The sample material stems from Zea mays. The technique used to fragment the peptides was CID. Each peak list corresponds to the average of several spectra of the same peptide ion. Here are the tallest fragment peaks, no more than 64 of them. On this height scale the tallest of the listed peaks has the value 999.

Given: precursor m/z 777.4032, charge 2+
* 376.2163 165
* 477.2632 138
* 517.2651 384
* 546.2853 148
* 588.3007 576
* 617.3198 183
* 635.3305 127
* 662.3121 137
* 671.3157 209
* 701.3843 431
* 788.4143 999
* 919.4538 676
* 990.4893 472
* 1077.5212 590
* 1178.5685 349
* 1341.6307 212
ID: VIYTSAMSLAGVDAR
Posterior probability: 99%
Other possibilities: -
Mods: none
Chemical formula: C67H112N18O22S
Monoisotopic mass: 1552.7919 Da
Bonds covered: 9 of 14
Residues the ladder does not order: V1-I2, G11-R15
Marked peaks:
- 788.4143: y8
- 919.4538: y9
- 1077.5212: y11
- 588.3007: y6
- 990.4893: y10
- 701.3843: y7
- 517.2651: y5
- 1178.5685: y12
- 1341.6307: y13
- 671.3157: y13^2
- 617.3198: b6-H2O
- 376.2163: b3
- 546.2853: b5-H2O
- 477.2632: b4
- 662.3121: y13-H2O^2
- 635.3305: b6